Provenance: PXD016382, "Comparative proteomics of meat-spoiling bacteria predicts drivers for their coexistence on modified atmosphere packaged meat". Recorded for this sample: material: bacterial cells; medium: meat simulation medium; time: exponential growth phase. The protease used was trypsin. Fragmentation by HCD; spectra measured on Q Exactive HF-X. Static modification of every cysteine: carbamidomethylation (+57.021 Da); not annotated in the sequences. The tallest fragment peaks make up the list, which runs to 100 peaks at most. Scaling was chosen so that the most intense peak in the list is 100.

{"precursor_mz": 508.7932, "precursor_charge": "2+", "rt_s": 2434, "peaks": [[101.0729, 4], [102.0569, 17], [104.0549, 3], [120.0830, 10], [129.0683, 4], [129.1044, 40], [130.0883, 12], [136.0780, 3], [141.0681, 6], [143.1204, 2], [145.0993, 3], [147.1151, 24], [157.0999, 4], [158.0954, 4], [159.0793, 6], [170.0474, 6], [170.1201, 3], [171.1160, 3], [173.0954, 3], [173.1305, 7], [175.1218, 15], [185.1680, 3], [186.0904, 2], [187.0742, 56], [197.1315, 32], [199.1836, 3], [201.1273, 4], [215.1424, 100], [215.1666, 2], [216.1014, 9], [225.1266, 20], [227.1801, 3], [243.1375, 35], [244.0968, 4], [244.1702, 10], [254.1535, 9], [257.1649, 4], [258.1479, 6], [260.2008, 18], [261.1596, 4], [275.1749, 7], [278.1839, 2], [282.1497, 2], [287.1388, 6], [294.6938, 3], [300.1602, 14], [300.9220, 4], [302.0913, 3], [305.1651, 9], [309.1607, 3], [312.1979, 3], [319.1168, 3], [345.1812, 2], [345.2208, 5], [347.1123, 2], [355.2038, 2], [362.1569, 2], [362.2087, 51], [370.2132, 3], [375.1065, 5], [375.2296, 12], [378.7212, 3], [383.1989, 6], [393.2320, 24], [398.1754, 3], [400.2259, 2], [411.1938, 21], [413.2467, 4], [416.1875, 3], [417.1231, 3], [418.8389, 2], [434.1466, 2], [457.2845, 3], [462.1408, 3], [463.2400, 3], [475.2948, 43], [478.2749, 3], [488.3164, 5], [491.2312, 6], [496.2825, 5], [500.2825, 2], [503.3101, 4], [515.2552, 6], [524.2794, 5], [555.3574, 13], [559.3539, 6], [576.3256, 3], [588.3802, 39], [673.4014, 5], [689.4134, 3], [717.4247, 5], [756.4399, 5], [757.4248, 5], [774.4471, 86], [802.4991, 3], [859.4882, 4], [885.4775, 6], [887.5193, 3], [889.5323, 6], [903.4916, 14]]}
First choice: ELGEIISQK
Posterior probability: 0.99
Modifications: none
Precursor mass error: +16.6 ppm
Explained intensity: 65%
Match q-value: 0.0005
Taxon: Brochothrix thermosphacta
Neutral mass: 1015.572 Da
Interpreted peaks: 101.0729 Q immonium, 102.0569 a1, 129.1044 y1-H2O, 130.0883 y1-NH3, 143.1204 int(LG-CO), 147.1151 y1, 159.0793 int(GE-CO), 171.1160 int(LG), 173.1305 int(IS-CO), 187.0742 int(GE), 199.1836 int(II-CO), 201.1273 int(IS), 215.1424 a2, 216.1014 int(SQ), 225.1266 b2-H2O, 227.1801 int(II), 243.1375 b2, 257.1649 y2-H2O, 258.1479 y2-NH3, 275.1749 y2, 282.1497 b3-H2O, 294.6938 y5 2+, 300.1602 b3, 345.1812 y3-NH3, 362.2087 y3, 378.7212 y7-H2O 2+, 411.1938 b4-H2O, 413.2467 int(LGEI), 457.2845 y4-H2O, 475.2948 y4, 500.2825 prec-NH3 2+, 524.2794 b5-H2O, 588.3802 y5, 717.4247 y6, 756.4399 y7-H2O, 757.4248 y7-NH3, 774.4471 y7
Looks chimeric with: KSLLLAMNK, 2+, precursor 509.32. Ions: 261.1596 y2, 463.2400 y4, 576.3256 y5, 689.4134 y6, 802.4991 y7, 889.5323 y8